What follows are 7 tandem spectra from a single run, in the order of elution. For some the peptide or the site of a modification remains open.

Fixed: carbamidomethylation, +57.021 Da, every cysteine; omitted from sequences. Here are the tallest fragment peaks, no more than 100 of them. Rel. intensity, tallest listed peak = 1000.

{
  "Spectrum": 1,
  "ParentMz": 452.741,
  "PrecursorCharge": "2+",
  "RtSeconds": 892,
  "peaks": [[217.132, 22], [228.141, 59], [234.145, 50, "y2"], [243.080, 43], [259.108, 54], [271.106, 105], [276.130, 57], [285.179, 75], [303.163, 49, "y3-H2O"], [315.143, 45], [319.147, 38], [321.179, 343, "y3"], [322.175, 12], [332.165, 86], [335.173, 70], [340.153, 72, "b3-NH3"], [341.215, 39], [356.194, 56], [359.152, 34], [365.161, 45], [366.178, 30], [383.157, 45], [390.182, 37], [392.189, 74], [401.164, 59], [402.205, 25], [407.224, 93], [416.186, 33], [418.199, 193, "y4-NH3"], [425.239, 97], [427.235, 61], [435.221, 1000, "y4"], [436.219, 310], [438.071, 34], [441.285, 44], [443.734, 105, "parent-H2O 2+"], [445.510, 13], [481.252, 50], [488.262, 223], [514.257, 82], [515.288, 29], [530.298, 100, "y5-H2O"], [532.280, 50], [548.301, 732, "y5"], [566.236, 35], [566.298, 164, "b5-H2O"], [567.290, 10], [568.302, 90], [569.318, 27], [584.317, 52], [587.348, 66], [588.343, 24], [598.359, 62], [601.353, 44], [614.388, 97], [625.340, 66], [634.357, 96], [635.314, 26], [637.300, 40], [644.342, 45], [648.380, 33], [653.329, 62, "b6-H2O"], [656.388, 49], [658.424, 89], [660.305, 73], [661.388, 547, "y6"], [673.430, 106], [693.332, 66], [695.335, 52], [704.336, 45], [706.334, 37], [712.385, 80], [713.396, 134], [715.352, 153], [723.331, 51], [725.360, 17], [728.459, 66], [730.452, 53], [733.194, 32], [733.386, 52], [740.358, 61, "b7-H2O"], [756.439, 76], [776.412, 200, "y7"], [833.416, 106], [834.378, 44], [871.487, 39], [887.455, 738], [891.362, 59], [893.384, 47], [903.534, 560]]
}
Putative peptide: QDLINSSK
Reliability: confident, 99%
Monoisotopic mass: 903.4662 Da
Share of listed intensity explained: 39%
Precursor neutral mass: 903.467 Da
Termini: one end was not made by the enzyme
Order not fixed by the main ion series: S7-K8

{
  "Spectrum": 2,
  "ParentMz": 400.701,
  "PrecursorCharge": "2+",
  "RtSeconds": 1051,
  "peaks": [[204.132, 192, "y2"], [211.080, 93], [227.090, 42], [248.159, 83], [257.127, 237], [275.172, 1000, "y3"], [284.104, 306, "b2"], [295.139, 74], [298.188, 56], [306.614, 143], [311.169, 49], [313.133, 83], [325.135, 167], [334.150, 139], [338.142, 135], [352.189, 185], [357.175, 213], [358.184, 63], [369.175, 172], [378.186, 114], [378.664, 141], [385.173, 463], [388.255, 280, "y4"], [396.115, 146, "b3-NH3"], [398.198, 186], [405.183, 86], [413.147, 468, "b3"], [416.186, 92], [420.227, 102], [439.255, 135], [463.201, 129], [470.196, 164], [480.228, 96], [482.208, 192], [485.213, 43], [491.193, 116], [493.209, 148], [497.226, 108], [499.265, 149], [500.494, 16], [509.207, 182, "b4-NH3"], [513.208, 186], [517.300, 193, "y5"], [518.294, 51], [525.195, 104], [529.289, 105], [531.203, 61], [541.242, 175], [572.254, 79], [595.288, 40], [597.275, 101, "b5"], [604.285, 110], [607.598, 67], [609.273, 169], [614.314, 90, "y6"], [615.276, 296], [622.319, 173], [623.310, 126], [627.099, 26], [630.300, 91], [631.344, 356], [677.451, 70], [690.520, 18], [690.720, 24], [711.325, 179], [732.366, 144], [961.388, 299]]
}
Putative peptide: WN[Ammonia-loss]EIAGK
Reliability: unlikely, 35%
Precursor neutral mass: 799.387 Da

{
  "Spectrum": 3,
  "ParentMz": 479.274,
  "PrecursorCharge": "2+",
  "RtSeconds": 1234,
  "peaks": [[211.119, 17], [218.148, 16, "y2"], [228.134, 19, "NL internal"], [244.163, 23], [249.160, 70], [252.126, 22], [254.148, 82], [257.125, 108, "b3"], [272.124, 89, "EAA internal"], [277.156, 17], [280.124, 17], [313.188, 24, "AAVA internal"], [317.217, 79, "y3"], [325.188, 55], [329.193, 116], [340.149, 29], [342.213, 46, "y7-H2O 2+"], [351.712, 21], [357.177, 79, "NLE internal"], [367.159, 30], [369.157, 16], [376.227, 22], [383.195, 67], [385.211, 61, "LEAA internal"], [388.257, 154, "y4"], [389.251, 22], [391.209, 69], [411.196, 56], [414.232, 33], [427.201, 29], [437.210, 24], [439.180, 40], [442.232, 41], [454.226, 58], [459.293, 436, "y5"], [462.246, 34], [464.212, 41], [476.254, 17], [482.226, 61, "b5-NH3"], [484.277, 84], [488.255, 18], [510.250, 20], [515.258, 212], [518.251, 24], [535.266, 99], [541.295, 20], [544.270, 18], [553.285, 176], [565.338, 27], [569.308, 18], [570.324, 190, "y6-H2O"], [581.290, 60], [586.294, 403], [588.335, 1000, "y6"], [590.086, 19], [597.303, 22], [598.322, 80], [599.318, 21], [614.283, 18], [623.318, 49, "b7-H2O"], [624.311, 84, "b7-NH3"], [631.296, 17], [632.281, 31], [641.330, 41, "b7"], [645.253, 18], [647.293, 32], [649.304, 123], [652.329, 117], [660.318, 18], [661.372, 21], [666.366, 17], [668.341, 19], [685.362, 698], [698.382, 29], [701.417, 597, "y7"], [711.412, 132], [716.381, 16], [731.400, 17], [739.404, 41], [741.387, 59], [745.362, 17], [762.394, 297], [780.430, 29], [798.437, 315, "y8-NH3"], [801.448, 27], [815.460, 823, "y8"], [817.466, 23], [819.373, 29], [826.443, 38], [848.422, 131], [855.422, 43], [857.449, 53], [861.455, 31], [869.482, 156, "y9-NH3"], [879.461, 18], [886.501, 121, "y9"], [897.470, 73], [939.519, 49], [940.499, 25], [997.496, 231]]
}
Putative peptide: AANLEAAVAK
Reliability: confident, 99%
Monoisotopic mass: 956.5291 Da
Share of listed intensity explained: 48%
Precursor neutral mass: 956.533 Da
Termini: one end was not made by the enzyme
Order not fixed by the main ion series: A9-K10

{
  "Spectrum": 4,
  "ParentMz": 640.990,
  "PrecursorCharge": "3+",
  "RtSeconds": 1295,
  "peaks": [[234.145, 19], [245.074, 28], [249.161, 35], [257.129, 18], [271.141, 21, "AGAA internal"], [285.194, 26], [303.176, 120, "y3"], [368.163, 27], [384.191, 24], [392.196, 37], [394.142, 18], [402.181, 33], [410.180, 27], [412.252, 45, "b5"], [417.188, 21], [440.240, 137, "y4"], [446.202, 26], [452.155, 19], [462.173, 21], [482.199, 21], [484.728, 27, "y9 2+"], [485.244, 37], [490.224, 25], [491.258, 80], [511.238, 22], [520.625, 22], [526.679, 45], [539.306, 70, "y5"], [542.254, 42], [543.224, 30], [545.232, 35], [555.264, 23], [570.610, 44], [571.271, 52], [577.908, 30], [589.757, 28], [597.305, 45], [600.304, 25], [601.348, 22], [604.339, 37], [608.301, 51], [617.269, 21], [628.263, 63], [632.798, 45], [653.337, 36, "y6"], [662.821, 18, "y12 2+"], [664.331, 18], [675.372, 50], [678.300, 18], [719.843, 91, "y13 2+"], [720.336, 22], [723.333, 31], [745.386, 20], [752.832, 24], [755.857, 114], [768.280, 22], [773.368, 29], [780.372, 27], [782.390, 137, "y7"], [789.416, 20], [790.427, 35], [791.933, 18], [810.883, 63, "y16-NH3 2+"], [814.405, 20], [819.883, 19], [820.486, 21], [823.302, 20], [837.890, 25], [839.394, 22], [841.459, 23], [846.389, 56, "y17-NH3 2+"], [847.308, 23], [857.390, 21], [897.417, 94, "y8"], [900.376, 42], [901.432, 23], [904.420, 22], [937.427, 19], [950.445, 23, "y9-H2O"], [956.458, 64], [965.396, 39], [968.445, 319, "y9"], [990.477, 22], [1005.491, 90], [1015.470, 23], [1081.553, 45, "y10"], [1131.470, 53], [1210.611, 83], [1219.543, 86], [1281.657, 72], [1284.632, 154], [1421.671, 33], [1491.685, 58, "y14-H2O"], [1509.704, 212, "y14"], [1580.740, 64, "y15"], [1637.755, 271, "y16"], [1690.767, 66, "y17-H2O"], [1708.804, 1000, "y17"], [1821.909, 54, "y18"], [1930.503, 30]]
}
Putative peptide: VIAGAANN[Deamidated]QLADENVHGAR
Reliability: likely, 65%
Close rivals: VIAGAANNQ[Deamidated]LADENVHGAR (unlikely, 25%); VIAGAAN[Deamidated]NQLADENVHGAR (unlikely, 10%)
Precursor neutral mass: 1919.948 Da

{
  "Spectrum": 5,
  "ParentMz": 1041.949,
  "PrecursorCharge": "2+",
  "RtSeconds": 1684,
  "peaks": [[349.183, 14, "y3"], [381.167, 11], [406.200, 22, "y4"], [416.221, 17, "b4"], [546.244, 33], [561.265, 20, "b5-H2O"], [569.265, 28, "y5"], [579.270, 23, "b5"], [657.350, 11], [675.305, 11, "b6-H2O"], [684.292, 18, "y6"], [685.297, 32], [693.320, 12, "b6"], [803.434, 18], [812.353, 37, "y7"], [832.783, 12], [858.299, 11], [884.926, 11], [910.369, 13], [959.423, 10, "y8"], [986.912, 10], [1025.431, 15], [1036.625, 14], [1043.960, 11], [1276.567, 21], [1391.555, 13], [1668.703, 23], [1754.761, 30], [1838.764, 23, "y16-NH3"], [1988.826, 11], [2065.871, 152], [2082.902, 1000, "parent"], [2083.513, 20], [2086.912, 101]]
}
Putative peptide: LNTSYNN[Deamidated]TNTFQDYGSSR
Reliability: possible, 45%
Close rivals: LNTSYNNTN[Deamidated]TFQDYGSSR (unlikely, 35%); LNTSYNNTNTFQDYGSSR at M+1 (unlikely, 5%)
Precursor neutral mass: 2081.883 Da

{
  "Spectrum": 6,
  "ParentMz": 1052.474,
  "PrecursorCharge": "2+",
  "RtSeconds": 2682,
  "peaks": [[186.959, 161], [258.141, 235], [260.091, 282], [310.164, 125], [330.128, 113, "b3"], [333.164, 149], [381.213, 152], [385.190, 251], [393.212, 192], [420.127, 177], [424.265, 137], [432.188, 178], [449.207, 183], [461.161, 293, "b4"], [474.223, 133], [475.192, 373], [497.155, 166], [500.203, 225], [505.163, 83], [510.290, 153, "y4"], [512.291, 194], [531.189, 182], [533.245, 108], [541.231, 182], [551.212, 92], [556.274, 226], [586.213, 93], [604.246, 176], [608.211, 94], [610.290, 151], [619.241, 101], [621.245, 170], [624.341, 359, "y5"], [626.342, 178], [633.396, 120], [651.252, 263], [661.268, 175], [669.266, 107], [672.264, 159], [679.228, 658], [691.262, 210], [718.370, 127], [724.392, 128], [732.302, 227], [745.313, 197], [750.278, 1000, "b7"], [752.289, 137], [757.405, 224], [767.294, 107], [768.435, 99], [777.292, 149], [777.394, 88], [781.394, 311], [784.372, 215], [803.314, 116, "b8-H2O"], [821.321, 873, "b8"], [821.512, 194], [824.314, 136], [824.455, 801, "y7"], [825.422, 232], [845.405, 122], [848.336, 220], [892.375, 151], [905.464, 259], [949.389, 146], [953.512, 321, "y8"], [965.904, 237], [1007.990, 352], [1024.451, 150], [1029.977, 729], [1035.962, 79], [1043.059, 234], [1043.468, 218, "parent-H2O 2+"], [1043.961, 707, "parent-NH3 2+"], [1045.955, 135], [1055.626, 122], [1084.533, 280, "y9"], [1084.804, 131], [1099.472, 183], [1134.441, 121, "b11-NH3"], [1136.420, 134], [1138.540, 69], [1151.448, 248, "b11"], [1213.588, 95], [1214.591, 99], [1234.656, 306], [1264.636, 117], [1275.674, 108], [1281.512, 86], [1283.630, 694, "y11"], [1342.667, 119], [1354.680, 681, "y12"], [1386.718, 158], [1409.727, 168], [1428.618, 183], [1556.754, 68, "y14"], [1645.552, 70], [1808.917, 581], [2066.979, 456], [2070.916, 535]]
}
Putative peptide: AEEMSMAAAQMESLNSLYK
Reliability: confident, 99%
Monoisotopic mass: 2102.9323 Da
Share of listed intensity explained: 31%
Precursor neutral mass: 2102.933 Da
Termini: one end was not made by the enzyme
Order not fixed by the main ion series: A1-E3, M6-A7, A9-Q10, S13-L14, S16-K19

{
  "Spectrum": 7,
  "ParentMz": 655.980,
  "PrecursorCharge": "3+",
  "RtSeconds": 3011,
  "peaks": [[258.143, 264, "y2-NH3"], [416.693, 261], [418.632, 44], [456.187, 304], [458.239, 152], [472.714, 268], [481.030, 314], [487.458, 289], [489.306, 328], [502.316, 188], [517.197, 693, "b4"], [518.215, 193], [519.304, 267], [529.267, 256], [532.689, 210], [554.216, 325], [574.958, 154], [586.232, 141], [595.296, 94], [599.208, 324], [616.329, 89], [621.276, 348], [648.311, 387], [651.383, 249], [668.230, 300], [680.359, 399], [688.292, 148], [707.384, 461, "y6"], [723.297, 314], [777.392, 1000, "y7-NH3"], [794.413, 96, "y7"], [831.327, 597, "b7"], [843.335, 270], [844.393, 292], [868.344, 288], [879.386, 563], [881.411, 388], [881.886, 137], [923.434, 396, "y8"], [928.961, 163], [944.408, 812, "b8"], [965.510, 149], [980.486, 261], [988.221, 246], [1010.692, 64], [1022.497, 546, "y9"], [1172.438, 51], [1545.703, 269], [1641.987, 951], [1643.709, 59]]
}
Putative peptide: NWDTADQLVESIN[Deamidated]GFQK
Reliability: likely, 75%
Close rivals: NWDTADQLVESINGFQ[Deamidated]K (unlikely, 5%)
Precursor neutral mass: 1964.918 Da

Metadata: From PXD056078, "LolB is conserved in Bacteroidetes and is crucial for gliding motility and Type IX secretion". Taxon: Flavobacterium johnsoniae. The digest was prepared with trypsin. These spectra were measured on timsTOF Pro.